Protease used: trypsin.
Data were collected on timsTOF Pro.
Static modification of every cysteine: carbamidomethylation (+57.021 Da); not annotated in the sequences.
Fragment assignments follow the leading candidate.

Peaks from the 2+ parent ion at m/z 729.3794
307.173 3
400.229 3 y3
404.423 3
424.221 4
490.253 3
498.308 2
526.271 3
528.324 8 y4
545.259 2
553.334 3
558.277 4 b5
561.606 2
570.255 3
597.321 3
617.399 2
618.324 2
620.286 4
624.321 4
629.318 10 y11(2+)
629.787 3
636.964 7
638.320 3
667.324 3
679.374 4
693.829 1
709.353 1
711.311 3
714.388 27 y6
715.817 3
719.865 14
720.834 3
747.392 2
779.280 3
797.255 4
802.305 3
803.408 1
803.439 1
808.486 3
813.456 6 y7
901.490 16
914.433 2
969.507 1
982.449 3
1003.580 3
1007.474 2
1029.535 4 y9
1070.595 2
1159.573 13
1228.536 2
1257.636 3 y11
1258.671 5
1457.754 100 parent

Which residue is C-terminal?
Arginine, symbol R.

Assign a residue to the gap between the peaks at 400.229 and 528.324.
The two peaks differ by 128.095; this matches lysine (K), residue mass 128.095.

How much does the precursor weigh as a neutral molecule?
1456.744 Da, the result of (m/z minus 1.00728) times 2.

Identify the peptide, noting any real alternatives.
- TVVEESVGEKPQR | near certain, 99%

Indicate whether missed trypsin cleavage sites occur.
It has none.

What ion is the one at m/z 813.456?
The ion at m/z 813.456 is y7, corresponding to the last 7 residues (VGEKPQR), charge 1+.